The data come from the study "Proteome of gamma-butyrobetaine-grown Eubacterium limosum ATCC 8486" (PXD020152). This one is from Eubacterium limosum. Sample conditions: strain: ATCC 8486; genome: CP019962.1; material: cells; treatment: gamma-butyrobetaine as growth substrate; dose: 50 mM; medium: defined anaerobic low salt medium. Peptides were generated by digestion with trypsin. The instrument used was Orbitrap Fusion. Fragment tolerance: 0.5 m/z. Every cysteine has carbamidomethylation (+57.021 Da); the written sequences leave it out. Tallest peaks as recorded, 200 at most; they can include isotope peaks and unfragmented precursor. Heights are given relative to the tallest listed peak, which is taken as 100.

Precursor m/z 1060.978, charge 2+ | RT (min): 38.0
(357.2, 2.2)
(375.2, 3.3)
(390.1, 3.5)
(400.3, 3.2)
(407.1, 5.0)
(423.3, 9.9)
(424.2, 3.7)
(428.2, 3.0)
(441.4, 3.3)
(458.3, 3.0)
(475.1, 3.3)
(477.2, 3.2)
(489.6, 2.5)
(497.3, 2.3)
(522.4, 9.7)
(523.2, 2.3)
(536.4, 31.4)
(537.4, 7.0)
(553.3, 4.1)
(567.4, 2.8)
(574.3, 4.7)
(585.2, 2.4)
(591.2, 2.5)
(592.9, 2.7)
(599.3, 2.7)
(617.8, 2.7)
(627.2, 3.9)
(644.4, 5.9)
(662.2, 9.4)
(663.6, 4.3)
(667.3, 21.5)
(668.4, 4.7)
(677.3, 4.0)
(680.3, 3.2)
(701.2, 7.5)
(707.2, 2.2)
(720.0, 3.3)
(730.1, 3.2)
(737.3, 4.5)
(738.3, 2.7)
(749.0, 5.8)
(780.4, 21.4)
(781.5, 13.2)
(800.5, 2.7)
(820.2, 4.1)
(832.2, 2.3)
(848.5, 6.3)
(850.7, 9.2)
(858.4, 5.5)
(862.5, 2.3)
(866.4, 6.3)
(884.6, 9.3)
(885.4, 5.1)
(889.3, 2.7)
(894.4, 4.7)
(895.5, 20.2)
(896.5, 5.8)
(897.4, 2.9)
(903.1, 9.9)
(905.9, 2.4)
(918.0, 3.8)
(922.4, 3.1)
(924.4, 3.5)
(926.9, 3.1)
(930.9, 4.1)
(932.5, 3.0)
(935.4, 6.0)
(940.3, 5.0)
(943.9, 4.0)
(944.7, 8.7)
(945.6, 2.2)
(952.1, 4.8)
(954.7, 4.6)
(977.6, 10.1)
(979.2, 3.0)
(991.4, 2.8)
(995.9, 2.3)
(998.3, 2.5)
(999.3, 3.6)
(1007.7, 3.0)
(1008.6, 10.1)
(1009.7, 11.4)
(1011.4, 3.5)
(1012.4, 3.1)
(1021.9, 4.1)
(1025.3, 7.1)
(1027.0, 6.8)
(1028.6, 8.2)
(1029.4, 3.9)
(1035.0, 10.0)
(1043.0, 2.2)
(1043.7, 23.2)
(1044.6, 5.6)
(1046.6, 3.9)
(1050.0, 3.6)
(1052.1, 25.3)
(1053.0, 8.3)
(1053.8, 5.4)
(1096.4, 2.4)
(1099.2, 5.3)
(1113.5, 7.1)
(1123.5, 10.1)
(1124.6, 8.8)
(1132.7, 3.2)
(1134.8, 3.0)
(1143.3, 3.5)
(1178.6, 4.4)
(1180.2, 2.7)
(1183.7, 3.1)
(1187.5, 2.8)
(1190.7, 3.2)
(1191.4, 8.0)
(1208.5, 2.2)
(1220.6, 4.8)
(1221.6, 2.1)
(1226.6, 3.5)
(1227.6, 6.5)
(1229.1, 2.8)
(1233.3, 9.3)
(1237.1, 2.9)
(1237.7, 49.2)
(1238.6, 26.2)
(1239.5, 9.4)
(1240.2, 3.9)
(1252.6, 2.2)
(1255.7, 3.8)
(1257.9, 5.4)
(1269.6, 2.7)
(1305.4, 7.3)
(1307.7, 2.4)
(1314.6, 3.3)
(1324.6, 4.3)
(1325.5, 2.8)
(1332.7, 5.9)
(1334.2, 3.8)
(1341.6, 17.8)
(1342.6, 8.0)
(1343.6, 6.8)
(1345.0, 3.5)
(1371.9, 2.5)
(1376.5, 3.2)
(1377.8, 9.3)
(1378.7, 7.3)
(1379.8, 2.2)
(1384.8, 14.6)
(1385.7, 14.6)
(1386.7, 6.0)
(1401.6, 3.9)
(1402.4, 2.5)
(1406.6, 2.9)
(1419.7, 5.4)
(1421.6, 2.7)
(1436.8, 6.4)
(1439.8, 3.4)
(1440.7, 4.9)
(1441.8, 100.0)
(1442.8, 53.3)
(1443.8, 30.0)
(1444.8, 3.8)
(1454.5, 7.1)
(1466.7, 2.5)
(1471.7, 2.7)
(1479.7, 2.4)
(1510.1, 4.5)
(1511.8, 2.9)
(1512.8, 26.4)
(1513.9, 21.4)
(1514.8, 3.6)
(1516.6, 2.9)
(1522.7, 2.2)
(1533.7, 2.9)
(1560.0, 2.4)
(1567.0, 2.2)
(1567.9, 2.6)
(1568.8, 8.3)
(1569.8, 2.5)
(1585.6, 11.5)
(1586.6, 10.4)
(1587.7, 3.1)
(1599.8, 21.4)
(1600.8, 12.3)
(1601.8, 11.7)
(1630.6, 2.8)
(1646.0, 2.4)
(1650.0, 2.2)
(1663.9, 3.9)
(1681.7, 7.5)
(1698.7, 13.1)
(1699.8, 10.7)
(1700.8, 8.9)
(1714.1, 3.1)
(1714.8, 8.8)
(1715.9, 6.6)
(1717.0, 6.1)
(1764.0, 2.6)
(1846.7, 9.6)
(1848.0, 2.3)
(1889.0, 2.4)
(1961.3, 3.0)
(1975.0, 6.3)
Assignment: FSGDDSAGFNDLDLMLFEK (very high, 99%)
Mods: none
Formula: C94H137N21O33S
Calculated mass: 2119.9408 Da
Cleavages seen: 14 of 18
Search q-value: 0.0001
Source protein: Anthranilate synthase component 1 (trpE, A0AAC9QWH0)
Residues: 138-156
Measured neutral mass: 2119.941 Da
Order not fixed by the main ion series: F1-D4, F17-E18
Marked peaks:
- y3, 423.3
- y4, 536.4
- y5, 667.3
- y6, 780.4
- y7, 895.5
- y8, 1008.6
- y9, 1123.5
- y10, 1237.7
- y11, 1384.8
- y12, 1441.8
- y13, 1512.8
- y14, 1599.8
- y15, 1714.8
- b5, 522.4
- b7, 680.3
- b8, 737.3
- b10, 998.3
- b11, 1113.5
- b12, 1226.6
- b13, 1341.6
- b15, 1585.6
- b16, 1698.7
- b18, 1975.0
- b6-H2O, 591.2
- b7-H2O, 662.2
- b9-H2O, 866.4
- b11-NH3, 1096.4
- b12-H2O, 1208.5
- b13-NH3, 1324.6
- precursor-H2O²⁺, 1052.1
- y3 iso1, 424.2
- y4 iso1, 537.4
- y5 iso1, 668.4
- b8 iso1, 738.3
- y6 iso1, 781.5
- y7 iso1, 896.5
- y9 iso1, 1124.6
- y10 iso1, 1238.6
- b13-NH3 iso1, 1325.5
- b13 iso1, 1342.6
- y11 iso1, 1385.7
- y12 iso1, 1442.8
- y13 iso1, 1513.9
- b15 iso1, 1586.6
- y14 iso1, 1600.8
- b16 iso1, 1699.8
- y15 iso1, 1715.9